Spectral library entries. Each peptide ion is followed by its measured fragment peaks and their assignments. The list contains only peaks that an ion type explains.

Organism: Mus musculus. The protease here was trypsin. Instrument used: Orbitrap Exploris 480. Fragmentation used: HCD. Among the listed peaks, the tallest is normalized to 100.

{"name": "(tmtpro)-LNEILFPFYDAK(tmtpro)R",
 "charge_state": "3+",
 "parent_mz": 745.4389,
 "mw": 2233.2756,
 "mzs": [102.056, 120.081, 136.076, 175.120, 244.093, 305.215, 339.734, 357.177, 390.304, 418.299, 532.343, 600.841, 633.392, 661.387, 678.462, 774.472, 887.557, 1034.623, 1183.645, 1200.674, 1347.744, 1460.830],
 "intensities": [12, 68, 33, 68, 18, 56, 18, 17, 19, 45, 25, 17, 12, 78, 31, 57, 40, 13, 14, 100, 39, 33],
 "label": ["E immonium", "F immonium", "Y immonium", "y1", "internal NE", "cleaved tag", "y3(2+)", "internal NEI", "a1", "b1", "b2", "y7(2+)", "a3", "b3", "y3", "b4", "b5", "b6", "y7-NH3", "y7", "y8", "y9"]}
Confidence in the match: 0.99

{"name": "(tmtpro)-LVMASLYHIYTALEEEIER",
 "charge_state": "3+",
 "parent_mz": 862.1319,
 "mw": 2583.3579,
 "mzs": [110.072, 136.076, 175.119, 223.156, 243.134, 251.151, 259.093, 273.135, 301.130, 305.215, 414.215, 417.247, 418.299, 517.369, 546.291, 610.347, 648.411, 675.333, 719.449, 788.470, 804.377, 806.481, 891.569, 901.555, 917.459, 919.565, 988.498, 1054.634, 1082.629, 1089.546, 1252.609, 1365.693, 1502.749, 1665.807],
 "intensities": [100, 29, 21, 11, 3, 7, 3, 4, 10, 5, 8, 7, 14, 22, 8, 11, 21, 10, 17, 22, 6, 37, 6, 21, 5, 24, 11, 7, 31, 18, 54, 26, 9, 4],
 "label": ["H immonium", "Y immonium", "y1", "internal HI-CO", "internal LE", "internal HI", "internal EE", "internal YH-CO", "internal YH", "cleaved tag", "internal LYH", "y3", "b1", "b2", "y4", "b8(2+)", "b3", "y5", "b4", "b5-H2O", "y6", "b5", "a6", "b6-H2O", "y7", "b6", "y8", "a7", "b7", "y9", "y10", "y11", "y12", "y13"]}
Confidence in the match: 0.99

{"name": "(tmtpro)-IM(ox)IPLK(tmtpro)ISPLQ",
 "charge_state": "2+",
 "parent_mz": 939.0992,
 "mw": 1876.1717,
 "mzs": [147.077, 260.161, 305.215, 357.214, 390.304, 418.299, 444.246, 501.337, 565.336, 614.422, 643.448, 650.426, 660.935, 678.421, 717.478, 756.533, 760.993, 824.559, 843.566, 907.098, 989.635, 1199.773],
 "intensities": [18, 15, 65, 18, 76, 100, 13, 78, 63, 82, 42, 21, 35, 47, 15, 42, 23, 15, 42, 36, 14, 63],
 "label": ["y1", "y2", "cleaved tag", "y3", "a1", "b1", "y4", "b2-CH4SO", "b2", "b3-CH4SO", "internal PLK(tmtpro)", "a3", "b6(2+)", "b3", "b7(2+)", "internal IPLK(tmtpro)", "b8(2+)", "b5-CH4SO", "internal PLK(tmtpro)IS", "prec-CH4SO(2+)", "y6", "y8"]}
Confidence in the match: 0.99

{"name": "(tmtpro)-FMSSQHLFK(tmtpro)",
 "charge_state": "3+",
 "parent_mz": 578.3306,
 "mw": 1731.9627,
 "mzs": [101.072, 104.053, 110.072, 120.081, 223.156, 251.150, 305.214, 424.288, 451.320, 452.283, 502.751, 511.757, 583.325, 598.390, 652.348, 670.357, 711.475, 729.394, 739.379, 757.389, 848.535, 857.453, 867.438, 885.448, 1022.509],
 "intensities": [4, 3, 100, 3, 7, 5, 9, 2, 26, 18, 2, 7, 14, 44, 5, 15, 16, 3, 10, 14, 3, 13, 10, 42, 2],
 "label": ["Q immonium", "M immonium", "H immonium", "F immonium", "internal HL-CO", "internal HL", "cleaved tag", "a1", "y1", "b1", "b6-H2O(2+)", "b6(2+)", "b2", "y2", "b3-H2O", "b3", "y3", "a4", "b4-H2O", "b4", "y4", "a5", "b5-H2O", "b5", "b6"]}
Confidence in the match: 0.99

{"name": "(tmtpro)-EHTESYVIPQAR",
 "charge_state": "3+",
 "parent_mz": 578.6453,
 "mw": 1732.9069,
 "mzs": [110.072, 136.076, 175.119, 226.119, 231.098, 236.138, 246.157, 251.103, 286.162, 297.156, 327.681, 336.686, 392.203, 401.208, 406.262, 434.258, 435.719, 444.725, 454.242, 471.269, 517.251, 543.323, 571.318, 584.353, 683.422, 846.486, 933.518, 1062.562, 1163.611],
 "intensities": [63, 19, 23, 26, 8, 10, 7, 8, 37, 12, 34, 25, 21, 21, 9, 66, 61, 26, 40, 100, 13, 11, 28, 46, 45, 28, 43, 17, 8],
 "label": ["H immonium", "Y immonium", "y1", "internal PQ", "internal TE", "y4(2+)", "y2", "internal SY", "b2(2+)", "internal PQA", "b3-H2O(2+)", "b3(2+)", "b4-H2O(2+)", "b4(2+)", "a1", "b1", "b5-H2O(2+)", "b5(2+)", "y4-NH3", "y4", "b6-H2O(2+)", "a2", "b2", "y5", "y6", "y7", "y8", "y9", "y10"]}
Confidence in the match: 0.99

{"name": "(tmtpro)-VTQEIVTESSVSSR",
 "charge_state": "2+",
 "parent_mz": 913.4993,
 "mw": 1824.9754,
 "mzs": [175.119, 305.214, 376.288, 404.283, 505.332, 622.317, 633.391, 762.436, 852.407, 875.521, 904.495, 951.477, 974.589, 1064.562, 1193.604, 1321.662, 1422.711],
 "intensities": [40, 34, 46, 100, 35, 29, 9, 28, 13, 17, 11, 12, 12, 21, 11, 10, 33],
 "label": ["y1", "cleaved tag", "a1", "b1", "b2", "y6", "b3", "b4", "y8", "b5", "prec-H2O(2+)", "y9", "b6", "y10", "y11", "y12", "y13"]}
Confidence in the match: 0.99